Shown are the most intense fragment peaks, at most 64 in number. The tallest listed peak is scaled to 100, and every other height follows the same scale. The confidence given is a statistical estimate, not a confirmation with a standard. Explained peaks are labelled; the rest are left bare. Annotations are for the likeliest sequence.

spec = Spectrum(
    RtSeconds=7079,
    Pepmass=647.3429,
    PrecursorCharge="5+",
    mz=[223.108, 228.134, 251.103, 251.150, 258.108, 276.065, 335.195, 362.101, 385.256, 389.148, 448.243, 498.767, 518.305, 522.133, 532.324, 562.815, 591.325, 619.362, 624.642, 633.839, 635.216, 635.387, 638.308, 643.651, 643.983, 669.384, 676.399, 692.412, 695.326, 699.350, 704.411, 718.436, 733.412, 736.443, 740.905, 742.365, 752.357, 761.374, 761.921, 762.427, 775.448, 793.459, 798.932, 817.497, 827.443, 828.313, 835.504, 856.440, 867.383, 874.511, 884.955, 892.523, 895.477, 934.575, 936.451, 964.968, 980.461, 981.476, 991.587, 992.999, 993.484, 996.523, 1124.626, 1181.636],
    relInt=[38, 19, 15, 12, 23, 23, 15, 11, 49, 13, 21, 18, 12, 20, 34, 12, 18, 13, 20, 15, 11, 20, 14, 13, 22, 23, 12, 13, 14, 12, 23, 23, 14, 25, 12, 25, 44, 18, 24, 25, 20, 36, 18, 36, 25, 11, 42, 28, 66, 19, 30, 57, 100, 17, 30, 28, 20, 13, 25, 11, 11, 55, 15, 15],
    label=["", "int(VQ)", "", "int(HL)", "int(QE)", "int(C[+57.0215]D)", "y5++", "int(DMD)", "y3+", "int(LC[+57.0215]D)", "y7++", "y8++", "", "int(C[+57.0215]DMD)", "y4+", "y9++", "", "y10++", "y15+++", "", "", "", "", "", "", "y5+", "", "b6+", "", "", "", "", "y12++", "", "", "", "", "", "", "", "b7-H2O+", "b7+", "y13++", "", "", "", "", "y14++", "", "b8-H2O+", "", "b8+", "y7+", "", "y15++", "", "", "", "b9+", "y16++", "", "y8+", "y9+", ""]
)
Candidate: [+57.0215]-VTLAHLTVVQELC[+57.0215]DMDLLKTPEHFPIR
Confidence in the match: toss-up, 40%
Not ruled out: VTLAH[+57.0215]LTVVQELC[+57.0215]DMDLLKTPEHFPIR - long shot, 25%; other - long shot, 35%
The fragments leave the site open.
Precursor neutral mass: 3231.678 Da

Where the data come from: organism=Nematostella vectensis. Cleaved with trypsin. Mass spectrometer: Q Exactive. Fragmentation method: HCD.